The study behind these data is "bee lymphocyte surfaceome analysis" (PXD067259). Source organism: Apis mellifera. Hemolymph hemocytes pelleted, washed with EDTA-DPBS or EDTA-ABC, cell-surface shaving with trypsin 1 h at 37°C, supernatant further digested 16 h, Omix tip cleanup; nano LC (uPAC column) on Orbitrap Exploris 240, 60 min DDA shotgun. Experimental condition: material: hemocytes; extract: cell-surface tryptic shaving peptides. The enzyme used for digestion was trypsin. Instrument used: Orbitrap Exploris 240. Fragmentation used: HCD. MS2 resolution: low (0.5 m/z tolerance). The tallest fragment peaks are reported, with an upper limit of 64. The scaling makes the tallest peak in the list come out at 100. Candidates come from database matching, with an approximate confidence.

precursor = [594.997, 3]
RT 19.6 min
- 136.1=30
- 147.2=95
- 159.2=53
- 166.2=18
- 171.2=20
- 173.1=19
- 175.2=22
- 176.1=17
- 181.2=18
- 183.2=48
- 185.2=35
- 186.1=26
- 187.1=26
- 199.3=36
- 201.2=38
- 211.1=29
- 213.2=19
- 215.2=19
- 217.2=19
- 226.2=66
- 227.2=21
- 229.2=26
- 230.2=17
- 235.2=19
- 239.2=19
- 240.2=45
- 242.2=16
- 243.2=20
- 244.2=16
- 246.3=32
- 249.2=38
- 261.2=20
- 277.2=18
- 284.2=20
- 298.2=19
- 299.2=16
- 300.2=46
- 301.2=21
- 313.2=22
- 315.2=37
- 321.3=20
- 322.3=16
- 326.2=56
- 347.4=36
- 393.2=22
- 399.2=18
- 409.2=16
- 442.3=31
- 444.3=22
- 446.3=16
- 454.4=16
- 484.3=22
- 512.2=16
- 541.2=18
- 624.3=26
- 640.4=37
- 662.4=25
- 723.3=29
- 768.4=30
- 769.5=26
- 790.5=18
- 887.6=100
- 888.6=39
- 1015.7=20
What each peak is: 147.2: y(1) | 159.2: imm W | 226.2: b(2) | 229.2: y(2)-NH3 | 246.3: y(2) | 347.4: y(3) | 444.3: y(8)++ or y(11)+++ | 446.3: y(4) | 454.4: b(4) | 640.4: b(5) | 662.4: y(6) | 768.4: b(6) | 790.5: y(7) | 887.6: y(8) | 888.6: y(8) isotope | 1015.7: y(9)
Assignment: KPLDWQKPQSEVTVK
Conf.: 99%
Next best: nothing close
Modified residues: none
Elemental formula: C81H131N21O24
Cleavages seen: 11 of 14
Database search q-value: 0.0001
From protein: Signal peptidase complex subunit 1 (102656491, A0A7M7H5I3)
Location: 76-90
Neutral mass: 1781.969 Da
Residues the ladder does not order: K1-P2, L3-D4, S10-E11